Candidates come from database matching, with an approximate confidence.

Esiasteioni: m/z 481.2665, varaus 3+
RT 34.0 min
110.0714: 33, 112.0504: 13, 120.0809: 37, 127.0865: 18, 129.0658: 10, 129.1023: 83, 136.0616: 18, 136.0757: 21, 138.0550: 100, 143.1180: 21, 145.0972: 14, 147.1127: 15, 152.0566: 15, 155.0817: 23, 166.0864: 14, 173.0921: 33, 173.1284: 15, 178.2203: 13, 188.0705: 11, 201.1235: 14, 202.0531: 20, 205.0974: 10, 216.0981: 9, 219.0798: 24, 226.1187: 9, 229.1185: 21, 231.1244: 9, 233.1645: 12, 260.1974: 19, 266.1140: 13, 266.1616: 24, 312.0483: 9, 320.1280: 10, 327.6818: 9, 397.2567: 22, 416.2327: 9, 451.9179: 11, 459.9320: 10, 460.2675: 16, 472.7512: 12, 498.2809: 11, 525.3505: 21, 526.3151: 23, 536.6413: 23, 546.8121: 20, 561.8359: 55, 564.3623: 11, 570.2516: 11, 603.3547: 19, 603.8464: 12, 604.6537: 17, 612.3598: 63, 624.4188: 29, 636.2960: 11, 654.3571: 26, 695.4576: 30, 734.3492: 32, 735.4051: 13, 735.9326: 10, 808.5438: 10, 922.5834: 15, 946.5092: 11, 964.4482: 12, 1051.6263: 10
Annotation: 110.0714: imm(H); 155.0817: b2-CH4SO; 219.0798: b2; 260.1974: y2; 320.1280: b3; 397.2567: y3; 459.9320: prec-CH4SO+++; 460.2675: prec-CH4SO+++ iso1; 525.3505: y4; 526.3151: y9++; 561.8359: y10++; 570.2516: b6-CH4SO; 603.3547: y11-H2O++; 603.8464: y11-NH3++; 612.3598: y11++; 624.4188: y5; 695.4576: y6; 808.5438: y7; 922.5834: y8; 1051.6263: y9
Top candidate: AM(ox)TAENLAVKHKI [0.99]
Formula: C62H108N18O19S; Calculated monoisotopic mass: 1440.7759 Da; Mass error: +1.2 ppm; Share of listed intensity explained: 35%; Bond coverage: 10 of 12; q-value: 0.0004

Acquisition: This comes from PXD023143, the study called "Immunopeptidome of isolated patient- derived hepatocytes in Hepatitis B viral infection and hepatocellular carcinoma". Species sampled: Homo sapiens. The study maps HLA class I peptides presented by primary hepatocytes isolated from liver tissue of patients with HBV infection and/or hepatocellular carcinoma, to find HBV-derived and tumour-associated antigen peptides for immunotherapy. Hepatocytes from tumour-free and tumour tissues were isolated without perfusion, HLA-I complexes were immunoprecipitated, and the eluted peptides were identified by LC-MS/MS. Sample conditions: extract: HLA-I bound peptides (immunoprecipitation). The analysis was done without digesting the sample with a protease. Fragmentation: HCD; instrument: Orbitrap Fusion Lumos.